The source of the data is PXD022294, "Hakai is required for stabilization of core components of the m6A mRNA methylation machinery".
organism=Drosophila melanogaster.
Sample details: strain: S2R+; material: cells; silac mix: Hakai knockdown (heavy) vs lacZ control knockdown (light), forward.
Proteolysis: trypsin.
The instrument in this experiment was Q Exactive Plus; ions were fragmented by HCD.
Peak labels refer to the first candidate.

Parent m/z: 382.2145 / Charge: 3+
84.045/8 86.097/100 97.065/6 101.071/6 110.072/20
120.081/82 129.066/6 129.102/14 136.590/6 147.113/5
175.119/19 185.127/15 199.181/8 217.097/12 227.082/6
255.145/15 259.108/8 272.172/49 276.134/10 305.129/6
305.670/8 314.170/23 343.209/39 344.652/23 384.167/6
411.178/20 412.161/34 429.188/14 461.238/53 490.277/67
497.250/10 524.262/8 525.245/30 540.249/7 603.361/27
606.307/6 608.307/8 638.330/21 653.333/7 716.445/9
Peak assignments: {"Q-NH3 immonium": 84.045, "L/I immonium": 86.097, "a1": 101.071, "H immonium": 110.072, "F immonium": 120.081, "y2++": 136.590, "y1": 175.119, "y2-NH3": 255.145, "y2": 272.172, "y3": 343.209, "b3-H2O": 411.178, "b3-NH3": 412.161, "b3": 429.188, "y4": 490.277, "b4-H2O": 524.262, "b4-NH3": 525.245, "y5": 603.361, "b5-NH3": 638.330, "y6": 716.445}
Peptide call: QYHILFAPR - 0.99
Modifications: none
Calculated mass: 1143.6189 Da
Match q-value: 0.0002
Source protein: Vacuolar protein sorting-associated protein 33A (car, Q9Y1I2)
Organism: Drosophila melanogaster